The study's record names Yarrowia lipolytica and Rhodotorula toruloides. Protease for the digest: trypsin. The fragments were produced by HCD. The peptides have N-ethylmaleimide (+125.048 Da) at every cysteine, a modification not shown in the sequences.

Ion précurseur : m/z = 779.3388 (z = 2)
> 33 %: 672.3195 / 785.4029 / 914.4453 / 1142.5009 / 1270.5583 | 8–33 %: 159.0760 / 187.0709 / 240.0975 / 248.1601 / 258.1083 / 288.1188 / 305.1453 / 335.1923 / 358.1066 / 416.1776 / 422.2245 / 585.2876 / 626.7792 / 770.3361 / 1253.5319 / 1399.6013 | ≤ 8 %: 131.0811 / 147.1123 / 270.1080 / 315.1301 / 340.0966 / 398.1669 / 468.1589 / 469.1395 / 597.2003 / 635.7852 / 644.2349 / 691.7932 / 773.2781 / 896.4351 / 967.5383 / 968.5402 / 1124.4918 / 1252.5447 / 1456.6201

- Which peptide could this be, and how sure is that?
  TGEQCELSYSSTK [0.99]

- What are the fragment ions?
  147.1123 [y1 +K], 248.1601 [y2 +T], 335.1923 [y3 +S], 422.2245 [y4 +S], 585.2876 [y5 +Y], 672.3195 [y6 +S], 785.4029 [y7 +L], 914.4453 [y8 +E], 1142.5009 [y9 +C], 1270.5583 [y10 +Q], 635.7852 [y10^2], 1399.6013 [y11 +E], 1456.6201 [y12 +G], 159.0760 [b2 +TG], 288.1188 [b3 +E], 416.1776 [b4 +Q], 644.2349 [b5 +C], 773.2781 [b6 +E], 896.4351 [y8-18], 1124.4918 [y9-18], 1252.5447 [y10-18], 1253.5319 [y10-17], 626.7792 [y10-18^2], 691.7932 [y11-17^2], 270.1080 [b3-18], 398.1669 [b4-18], 131.0811 [a2], 770.3361 [precursor-18^2], 187.0709 [internal GE], 240.0975 [internal EQ-18], 258.1083 [internal EQ], 315.1301 [internal GEQ], 340.0966 [internal CE-18], 358.1066 [internal CE]

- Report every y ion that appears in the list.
  y1, y2, y3, y4, y5, y6, y7, y8, y9, y10, y11 and y12.